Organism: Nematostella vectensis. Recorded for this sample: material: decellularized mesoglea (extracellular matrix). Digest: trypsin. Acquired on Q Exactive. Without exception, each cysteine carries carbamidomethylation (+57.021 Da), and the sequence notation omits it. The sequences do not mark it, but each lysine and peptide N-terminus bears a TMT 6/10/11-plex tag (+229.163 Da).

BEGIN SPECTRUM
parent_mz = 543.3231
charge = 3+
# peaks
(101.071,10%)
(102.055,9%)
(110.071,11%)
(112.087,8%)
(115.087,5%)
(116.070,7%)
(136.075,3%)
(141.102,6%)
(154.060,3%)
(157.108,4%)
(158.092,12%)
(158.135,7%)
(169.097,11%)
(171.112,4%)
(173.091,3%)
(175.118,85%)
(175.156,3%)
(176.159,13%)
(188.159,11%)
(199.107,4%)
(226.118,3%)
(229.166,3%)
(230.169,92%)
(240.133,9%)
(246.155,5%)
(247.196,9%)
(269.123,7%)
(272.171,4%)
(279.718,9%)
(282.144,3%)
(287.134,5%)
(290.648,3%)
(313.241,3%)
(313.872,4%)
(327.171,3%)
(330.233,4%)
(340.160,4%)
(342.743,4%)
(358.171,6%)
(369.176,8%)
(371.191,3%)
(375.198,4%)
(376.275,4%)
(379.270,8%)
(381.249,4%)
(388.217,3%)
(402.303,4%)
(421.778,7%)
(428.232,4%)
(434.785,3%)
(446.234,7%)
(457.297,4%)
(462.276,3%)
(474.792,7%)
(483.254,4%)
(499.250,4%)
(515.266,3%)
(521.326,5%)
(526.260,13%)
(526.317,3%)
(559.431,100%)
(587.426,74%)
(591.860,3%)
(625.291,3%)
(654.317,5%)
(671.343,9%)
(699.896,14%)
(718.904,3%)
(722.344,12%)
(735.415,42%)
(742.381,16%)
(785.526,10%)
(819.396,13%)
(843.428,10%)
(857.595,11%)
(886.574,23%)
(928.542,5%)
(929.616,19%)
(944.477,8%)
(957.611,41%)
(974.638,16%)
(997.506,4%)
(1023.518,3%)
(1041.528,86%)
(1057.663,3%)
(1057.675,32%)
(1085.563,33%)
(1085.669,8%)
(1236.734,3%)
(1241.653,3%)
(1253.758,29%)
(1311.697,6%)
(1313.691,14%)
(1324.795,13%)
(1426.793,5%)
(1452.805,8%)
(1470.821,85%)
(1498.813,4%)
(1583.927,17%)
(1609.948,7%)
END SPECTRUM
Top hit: KPTTAQPAAQ[Deamidated]R (prob. 0.99)
PTMs: deamidation on Q10
Precursor mass error: +1.0 ppm
Bonds covered: 10 of 10
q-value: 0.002
Organism: Nematostella vectensis
Measured neutral mass: 1626.947 Da
Peak identities: 101.071 = imm Q, 112.087 = imm R-NH3, 141.102 = internal PA-CO, 157.108 = y1-H2O, 158.092 = y1-NH3, 169.097 = internal PA, 171.112 = internal PT-CO, 173.091 = internal TA, 175.118 = y1, 199.107 = internal PT, 226.118 = internal QP, 230.169 = intact tag, 240.133 = internal PAA, 287.134 = y2-NH3, 342.743 = b2^2, 358.171 = y3-NH3, 369.176 = internal PAAQ[Deamidated], 371.191 = internal PTTA, 375.198 = y3, 434.785 = b4-H2O^2, 446.234 = y4, 499.250 = internal PTTAQ, 526.260 = y5-NH3, 559.431 = a1, 587.426 = b1, 591.860 = b7^2, 654.317 = y6-NH3, 671.343 = y6, 718.904 = b10-NH3^2, 742.381 = y7, 785.526 = b3, 843.428 = y8, 886.574 = b4, 929.616 = a5, 944.477 = y9, 957.611 = b5, 1023.518 = y10-H2O, 1041.528 = y10, 1057.675 = a6, 1085.669 = b6, 1236.734 = b8-NH3, 1253.758 = b8, 1324.795 = b9